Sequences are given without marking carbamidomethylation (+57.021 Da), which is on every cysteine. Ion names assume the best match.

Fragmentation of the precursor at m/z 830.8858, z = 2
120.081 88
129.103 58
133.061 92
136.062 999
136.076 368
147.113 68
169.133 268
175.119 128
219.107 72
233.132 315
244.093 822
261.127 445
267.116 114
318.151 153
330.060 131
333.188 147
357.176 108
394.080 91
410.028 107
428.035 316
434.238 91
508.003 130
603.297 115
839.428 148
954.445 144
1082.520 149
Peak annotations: y(1)+ +R (175.119), y(3)+ +SA (333.188), y(4)+ +T (434.238), y(7)+ +EYL (839.428), y(8)+ +D (954.445), y(9)+ +Q (1082.520), b(2)+ +M(ox)L (261.127), b(3)+ +G (318.151), a(2)+ (233.132), imm F (120.081), imm Y (136.076)
Peptide: M(ox)LGFNQDEYLTSAR, confident, 99%
Modifications: oxidation on M1; Elemental formula: C71H109N19O25S; Error: +0.5 ppm; Matched intensity: 38%; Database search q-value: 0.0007; Precursor neutral mass: 1659.757 Da

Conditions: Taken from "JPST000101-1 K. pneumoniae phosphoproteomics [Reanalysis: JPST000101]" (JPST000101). Species: Klebsiella pneumoniae. The digesting enzyme was trypsin. Acquisition instrument: TripleTOF 5600.